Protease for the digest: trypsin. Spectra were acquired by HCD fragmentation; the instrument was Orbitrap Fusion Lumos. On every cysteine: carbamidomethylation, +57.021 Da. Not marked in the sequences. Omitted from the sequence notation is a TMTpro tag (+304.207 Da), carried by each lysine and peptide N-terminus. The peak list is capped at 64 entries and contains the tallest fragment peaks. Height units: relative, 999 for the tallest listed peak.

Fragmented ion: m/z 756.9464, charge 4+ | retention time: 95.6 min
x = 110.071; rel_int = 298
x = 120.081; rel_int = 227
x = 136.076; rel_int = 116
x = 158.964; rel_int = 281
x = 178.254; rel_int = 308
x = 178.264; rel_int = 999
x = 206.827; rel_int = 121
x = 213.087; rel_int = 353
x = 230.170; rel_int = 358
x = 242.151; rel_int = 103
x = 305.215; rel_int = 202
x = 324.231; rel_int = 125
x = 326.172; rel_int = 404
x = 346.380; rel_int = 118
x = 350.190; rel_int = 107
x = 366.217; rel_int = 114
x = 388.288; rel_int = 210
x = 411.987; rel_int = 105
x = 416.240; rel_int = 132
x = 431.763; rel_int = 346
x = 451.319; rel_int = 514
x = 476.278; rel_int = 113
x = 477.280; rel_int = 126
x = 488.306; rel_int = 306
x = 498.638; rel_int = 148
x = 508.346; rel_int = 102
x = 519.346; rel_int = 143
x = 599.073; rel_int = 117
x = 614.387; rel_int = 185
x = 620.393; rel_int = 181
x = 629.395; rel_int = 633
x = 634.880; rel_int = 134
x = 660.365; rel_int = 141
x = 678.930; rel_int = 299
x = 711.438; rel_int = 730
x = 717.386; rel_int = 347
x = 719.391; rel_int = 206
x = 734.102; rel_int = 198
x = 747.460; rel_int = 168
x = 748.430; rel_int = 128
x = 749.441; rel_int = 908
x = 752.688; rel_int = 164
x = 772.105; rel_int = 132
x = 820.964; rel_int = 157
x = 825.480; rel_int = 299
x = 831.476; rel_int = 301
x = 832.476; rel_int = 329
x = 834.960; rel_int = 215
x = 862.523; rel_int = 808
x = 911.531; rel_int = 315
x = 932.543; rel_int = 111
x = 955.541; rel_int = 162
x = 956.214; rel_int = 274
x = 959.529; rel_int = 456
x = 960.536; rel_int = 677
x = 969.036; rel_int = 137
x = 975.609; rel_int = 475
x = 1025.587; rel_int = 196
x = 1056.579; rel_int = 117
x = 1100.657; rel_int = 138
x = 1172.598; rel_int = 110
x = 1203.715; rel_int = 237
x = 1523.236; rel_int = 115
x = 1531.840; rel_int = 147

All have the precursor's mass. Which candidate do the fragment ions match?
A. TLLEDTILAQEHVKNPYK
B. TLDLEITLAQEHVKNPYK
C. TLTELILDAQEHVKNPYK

Answer C: TLTELILDAQEHVKNPYK. Matched b and y ion counts: 16 for A, 16 for B and 22 for C.

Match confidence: high, 99%
Peak assignments: {"749.44": "b4", "862.52": "b5", "711.44": "y3", "960.54": "y11-17(2+)", "629.40": "y5(2+)", "451.32": "y1", "975.61": "b6", "911.53": "y10(2+)", "678.93": "y6(2+)", "825.48": "y4", "110.07": "Imm-H", "1203.72": "b8", "834.96": "b12(2+)", "305.22": "tag ion", "734.10": "b14(3+)", "1025.59": "y12(2+)", "614.39": "y2", "620.39": "b3", "747.46": "y7(2+)", "752.69": "parent-17(4+)", "498.64": "y7(3+)", "1531.84": "b11", "519.35": "b2", "1100.66": "b14(2+)", "969.04": "y11(2+)", "772.11": "b15(3+)", "136.08": "Imm-Y"}